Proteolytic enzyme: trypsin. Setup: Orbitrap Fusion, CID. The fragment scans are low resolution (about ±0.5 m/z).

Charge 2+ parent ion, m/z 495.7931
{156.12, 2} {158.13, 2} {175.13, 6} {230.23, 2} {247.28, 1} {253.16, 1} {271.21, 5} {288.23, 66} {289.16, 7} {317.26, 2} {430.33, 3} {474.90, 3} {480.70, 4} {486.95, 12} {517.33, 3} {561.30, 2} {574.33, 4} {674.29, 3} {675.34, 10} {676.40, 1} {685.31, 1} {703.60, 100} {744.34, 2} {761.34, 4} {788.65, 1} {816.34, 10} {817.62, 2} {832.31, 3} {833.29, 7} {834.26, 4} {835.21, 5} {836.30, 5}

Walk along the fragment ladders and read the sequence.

For precursor m/z 495.7931 and charge 2+: neutral mass 989.572 Da.

For the y series, read from the C-terminus and start from water plus a proton (19.018):
y1 175.13: +156.11 = R
y2 288.23: +113.10 = L/I
y? 561.30: +273.07 = perhaps C(+57.02) + L/I, or S + W (order unknown)
y? 674.29: +112.99 = L/I
Delta mass, final y ion to intact peptide (MH+): 316.29 = S with the terminal +229.16

The b-ion series, read from the N-terminus, with a start of 1.007 (one proton):
b1 317.26: +316.25 = S with the terminal +229.16
b2 430.33: +113.07 = L/I
b3 517.33: +87.00 = S
b4 574.33: +57.00 = G
b6 816.34: +242.01 = perhaps E + L/I, or N + Q (order unknown)
Final b -> MH+ less water: 156.23 = R

Across the two ladders, b 574.33 to the complement of y 288.23: 129.03 = E

Peptide match (tmt)-SLSGELR; calc. mass 989.571 Da. The steps do not tell L from I, so the letters chosen there are not shown by the ladders.

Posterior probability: 0.90
Other contenders: (tmt)-SLSGEIR (0.05)
Annotation (first sequence):
  175.13 y1
  288.23 y2
  561.30 y5
  674.29 y6
  317.26 b1
  430.33 b2
  517.33 b3
  574.33 b4
  816.34 b6
  158.13 y1-NH3
  271.21 y2-NH3
  675.34 a5
  486.95 parent-H2O++